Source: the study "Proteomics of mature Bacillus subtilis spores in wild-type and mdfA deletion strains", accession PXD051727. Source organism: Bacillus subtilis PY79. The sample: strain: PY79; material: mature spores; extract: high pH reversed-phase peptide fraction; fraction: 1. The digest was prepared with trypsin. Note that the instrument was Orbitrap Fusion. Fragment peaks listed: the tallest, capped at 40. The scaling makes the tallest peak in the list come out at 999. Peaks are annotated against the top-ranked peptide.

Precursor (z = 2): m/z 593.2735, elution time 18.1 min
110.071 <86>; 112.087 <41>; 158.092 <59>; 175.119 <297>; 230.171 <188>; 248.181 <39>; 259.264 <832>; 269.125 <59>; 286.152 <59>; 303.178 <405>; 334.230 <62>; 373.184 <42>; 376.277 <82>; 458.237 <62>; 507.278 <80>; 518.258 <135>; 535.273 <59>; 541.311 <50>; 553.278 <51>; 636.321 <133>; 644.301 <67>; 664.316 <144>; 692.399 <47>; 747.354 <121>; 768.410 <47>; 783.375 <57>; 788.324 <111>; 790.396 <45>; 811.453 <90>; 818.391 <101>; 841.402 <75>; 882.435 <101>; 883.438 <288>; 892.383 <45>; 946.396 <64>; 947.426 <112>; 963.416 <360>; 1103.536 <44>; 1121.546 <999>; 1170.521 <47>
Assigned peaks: {"175.12": "y1", "535.27": "b2", "664.32": "b3", "158.09": "y1-NH3", "286.15": "y2-H2O", "458.24": "y4-CH4SO", "747.35": "b4-CH4SO", "818.39": "b5-CH4SO", "947.43": "b6-CH4SO", "507.28": "a2", "636.32": "a3", "112.09": "immonium R-NH3", "230.17": "tag ion"}
Best hit: [+229.1629]-SW[+31.9898]EM[+15.9949]AER
Estimated probability: 40%